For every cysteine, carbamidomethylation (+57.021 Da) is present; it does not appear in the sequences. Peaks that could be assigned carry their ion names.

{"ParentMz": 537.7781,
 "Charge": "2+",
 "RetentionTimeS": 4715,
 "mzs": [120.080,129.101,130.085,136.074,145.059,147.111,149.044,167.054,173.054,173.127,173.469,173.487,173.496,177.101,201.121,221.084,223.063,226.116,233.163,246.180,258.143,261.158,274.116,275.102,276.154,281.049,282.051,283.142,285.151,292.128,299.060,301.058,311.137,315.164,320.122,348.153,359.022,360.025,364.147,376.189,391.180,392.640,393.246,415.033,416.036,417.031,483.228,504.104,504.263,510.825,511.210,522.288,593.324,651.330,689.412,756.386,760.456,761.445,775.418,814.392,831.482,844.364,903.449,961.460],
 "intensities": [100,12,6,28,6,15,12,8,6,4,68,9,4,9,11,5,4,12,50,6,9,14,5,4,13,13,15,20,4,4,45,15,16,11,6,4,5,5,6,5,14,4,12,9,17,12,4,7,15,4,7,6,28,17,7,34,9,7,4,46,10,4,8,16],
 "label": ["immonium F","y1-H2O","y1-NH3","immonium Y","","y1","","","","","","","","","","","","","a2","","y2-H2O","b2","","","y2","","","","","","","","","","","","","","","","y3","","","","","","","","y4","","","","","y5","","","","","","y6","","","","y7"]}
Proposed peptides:
1) LFYFLDEK (secure)
Elemental formula: C54H75N9O14
Matched intensity: 40%
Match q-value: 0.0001
Neutral mass: 1073.542 Da
Order not fixed by the main ion series: none

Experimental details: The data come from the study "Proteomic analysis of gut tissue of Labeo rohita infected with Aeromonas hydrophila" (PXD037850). Sample: Labeo rohita. Conditions of this sample: material: intestine tissue; treatment: vehicle (PBS injection); time: 48 hours post infection. Protein cleavage by trypsin. Instrument and fragmentation method: Orbitrap Fusion, HCD.